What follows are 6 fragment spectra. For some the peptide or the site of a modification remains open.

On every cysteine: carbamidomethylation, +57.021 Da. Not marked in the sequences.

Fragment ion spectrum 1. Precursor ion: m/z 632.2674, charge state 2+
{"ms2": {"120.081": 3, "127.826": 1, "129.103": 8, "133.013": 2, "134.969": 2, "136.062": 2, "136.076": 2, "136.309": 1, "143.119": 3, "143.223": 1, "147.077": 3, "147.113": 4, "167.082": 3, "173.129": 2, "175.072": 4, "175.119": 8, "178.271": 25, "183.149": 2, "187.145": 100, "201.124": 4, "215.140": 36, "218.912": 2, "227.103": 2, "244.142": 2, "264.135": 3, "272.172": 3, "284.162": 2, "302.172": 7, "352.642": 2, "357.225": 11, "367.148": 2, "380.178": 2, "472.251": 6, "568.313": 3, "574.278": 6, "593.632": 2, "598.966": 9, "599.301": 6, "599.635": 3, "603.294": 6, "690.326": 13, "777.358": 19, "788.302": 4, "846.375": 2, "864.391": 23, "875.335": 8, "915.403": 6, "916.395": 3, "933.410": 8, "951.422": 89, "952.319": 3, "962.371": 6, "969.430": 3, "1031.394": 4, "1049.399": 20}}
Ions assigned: 147.08 internal SS-CO; 173.13 internal LS-CO; 175.07 internal SS; 175.12 y1; 187.15 a2; 201.12 internal LS; 215.14 b2; 244.14 y2-H3PO4; 284.16 b3-H2O; 302.17 b3; 357.23 y3-H3PO4; 472.25 y4-H3PO4; 603.29 y5-H3PO4; 690.33 y6-H3PO4; 777.36 y7-H3PO4; 788.30 y6; 864.39 y8-H3PO4; 875.34 y7; 951.42 y9-H3PO4; 962.37 y8; 1031.39 y9-H2O; 1049.40 y9
Candidate: TLSSSSMDLS(ph)R
Chance of being right: 99%
Monoisotopic mass: 1262.5214 Da; Observed mass: 1262.520 Da; Stretches of unproven order: T1-L2, S6-S10

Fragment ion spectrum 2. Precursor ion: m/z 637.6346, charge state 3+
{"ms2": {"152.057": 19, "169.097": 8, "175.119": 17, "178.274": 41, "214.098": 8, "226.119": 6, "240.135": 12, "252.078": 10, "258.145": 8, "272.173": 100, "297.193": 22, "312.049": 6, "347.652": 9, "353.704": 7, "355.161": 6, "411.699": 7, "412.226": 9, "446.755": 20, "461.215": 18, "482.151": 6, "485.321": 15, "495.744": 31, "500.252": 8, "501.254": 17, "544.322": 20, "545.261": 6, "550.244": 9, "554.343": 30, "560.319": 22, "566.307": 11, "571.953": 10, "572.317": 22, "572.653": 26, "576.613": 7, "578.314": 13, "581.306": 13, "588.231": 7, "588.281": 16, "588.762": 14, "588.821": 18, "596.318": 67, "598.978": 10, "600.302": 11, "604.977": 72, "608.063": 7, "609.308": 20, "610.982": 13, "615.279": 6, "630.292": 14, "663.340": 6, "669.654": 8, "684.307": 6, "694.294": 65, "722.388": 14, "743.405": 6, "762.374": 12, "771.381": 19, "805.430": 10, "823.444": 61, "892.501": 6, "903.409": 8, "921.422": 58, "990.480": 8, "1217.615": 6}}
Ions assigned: none made
Candidate: no reliable match
Observed mass: 1909.882 Da

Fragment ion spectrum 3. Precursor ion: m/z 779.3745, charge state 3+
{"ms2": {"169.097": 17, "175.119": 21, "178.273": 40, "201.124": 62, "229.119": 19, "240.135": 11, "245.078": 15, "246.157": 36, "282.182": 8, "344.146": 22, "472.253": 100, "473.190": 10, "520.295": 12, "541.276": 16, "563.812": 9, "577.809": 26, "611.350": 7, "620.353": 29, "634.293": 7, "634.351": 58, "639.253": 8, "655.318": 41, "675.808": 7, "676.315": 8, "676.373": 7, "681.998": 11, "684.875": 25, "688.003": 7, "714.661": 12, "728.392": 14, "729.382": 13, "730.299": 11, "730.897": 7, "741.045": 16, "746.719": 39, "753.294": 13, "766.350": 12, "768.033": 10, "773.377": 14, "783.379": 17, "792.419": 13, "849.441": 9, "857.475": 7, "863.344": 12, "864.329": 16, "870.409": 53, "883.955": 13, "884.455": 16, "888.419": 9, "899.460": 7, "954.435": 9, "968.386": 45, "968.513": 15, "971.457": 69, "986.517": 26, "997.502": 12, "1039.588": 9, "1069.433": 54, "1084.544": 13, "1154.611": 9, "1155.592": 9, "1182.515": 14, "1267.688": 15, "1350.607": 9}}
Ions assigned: 169.10 internal PA; 175.12 y1; 201.12 a2; 229.12 b2; 245.08 internal DE; 246.16 y2; 282.18 internal PAI; 344.15 b3; 472.25 y4; 473.19 b4; 541.28 y5-H3PO4; 577.81 b10 2+; 634.35 b11 2+; 639.25 y5; 655.32 y6-H3PO4; 675.81 y12 2+; 676.32 y12 2+ isotope; 684.88 b12 2+; 728.39 b13 2+; 729.38 b6; 741.05 y19 3+; 746.72 precursor-H3PO4 3+; 753.29 y6; 773.38 precursor-H2O 3+; 783.38 y7-H3PO4; 792.42 b14 2+; 849.44 b15 2+; 857.48 b7; 863.34 y7-H2O; 864.33 y7-NH3; 870.41 y8-H3PO4; 883.96 b16-H3PO4 2+; 884.46 b16-H3PO4 2+ isotope; 968.39 y8; 968.51 b8-H2O; 971.46 y9-H3PO4; 986.52 b8; 1069.43 y9; 1084.54 y10-H3PO4; 1154.61 b10; 1182.52 y10; 1267.69 b11; 1350.61 y12
Candidate: DLDEKKKEPAITSQNS(ph)PEAR
Chance of being right: 99%
Monoisotopic mass: 2335.1057 Da; Observed mass: 2335.102 Da; Stretches of unproven order: P9-A10, P17-E18

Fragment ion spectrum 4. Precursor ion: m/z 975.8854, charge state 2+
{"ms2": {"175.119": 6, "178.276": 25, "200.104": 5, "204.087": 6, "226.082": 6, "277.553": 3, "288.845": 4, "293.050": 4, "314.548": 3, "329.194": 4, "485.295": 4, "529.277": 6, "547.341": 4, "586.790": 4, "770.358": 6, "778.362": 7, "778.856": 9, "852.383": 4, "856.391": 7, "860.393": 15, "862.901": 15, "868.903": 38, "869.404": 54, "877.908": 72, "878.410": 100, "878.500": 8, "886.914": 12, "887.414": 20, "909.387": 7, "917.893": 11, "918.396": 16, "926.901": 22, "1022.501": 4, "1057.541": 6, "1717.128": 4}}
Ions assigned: none made
Candidate: no confident match
Observed mass: 1949.756 Da

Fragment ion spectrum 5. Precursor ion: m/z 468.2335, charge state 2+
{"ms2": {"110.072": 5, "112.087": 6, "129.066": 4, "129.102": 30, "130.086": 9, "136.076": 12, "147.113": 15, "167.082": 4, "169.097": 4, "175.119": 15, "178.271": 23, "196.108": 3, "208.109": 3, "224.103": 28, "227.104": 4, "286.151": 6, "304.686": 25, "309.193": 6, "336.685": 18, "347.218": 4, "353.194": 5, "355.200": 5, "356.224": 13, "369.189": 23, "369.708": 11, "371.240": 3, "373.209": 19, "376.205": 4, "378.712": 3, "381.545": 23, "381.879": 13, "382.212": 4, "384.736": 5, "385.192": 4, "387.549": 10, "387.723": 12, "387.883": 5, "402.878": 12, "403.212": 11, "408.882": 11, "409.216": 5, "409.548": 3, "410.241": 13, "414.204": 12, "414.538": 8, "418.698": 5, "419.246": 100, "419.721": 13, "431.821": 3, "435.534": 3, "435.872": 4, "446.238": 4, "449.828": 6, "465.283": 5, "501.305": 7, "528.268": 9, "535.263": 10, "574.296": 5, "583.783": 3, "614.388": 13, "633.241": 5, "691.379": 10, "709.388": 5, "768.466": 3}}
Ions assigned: 129.10 y1-H2O; 130.09 y1-NH3; 147.11 y1; 224.10 b3-H3PO4; 347.22 y6-H2O 2+; 355.20 y3-H2O; 356.22 y6 2+; 373.21 y3; 384.74 y7 2+; 419.25 precursor-H3PO4 2+; 465.28 b5-H3PO4; 501.31 y4; 614.39 y5; 691.38 b7-H3PO4; 768.47 y7
Candidate: S(ph)GPIKPEK
Chance of being right: 99%
Monoisotopic mass: 934.4525 Da; Observed mass: 934.452 Da; Stretches of unproven order: P6-E7

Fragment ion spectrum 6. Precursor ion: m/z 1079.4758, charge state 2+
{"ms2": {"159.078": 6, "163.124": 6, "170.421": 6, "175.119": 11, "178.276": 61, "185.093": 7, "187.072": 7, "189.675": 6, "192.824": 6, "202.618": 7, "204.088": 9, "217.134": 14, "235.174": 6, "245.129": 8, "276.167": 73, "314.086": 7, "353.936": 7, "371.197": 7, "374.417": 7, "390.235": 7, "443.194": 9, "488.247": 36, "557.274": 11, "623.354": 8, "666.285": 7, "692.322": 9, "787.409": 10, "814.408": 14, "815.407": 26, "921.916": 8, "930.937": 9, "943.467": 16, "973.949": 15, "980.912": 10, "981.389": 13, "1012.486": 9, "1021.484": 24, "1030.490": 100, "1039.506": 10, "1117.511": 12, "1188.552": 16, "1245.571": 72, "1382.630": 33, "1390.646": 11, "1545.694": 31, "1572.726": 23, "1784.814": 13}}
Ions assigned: 159.08 internal AS; 175.12 y1; 187.07 internal EG; 276.17 y2; 488.25 y4; 557.27 y5-H3PO4; 787.41 a7; 814.41 y8-H3PO4; 815.41 b7; 943.47 b9; 973.95 y19-H3PO4 2+; 1012.49 b10-H2O; 1030.49 b10; 1188.55 y12-H3PO4; 1245.57 y13-H3PO4; 1382.63 y14-H3PO4; 1545.69 y15-H3PO4; 1572.73 b16-H3PO4; 1784.81 b18-H3PO4
Candidate: LSQSVYHGASSEGSLS(ph)PDTR
Chance of being right: 95%
Monoisotopic mass: 2156.9376 Da; Observed mass: 2156.937 Da; Stretches of unproven order: L1-H7, G8-A9, S11-S16, P17-D18

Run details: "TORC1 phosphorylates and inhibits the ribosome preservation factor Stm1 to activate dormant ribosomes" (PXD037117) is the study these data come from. Species in the dataset: Saccharomyces cerevisiae and Homo sapiens. The spectra were recorded on Orbitrap Fusion Lumos.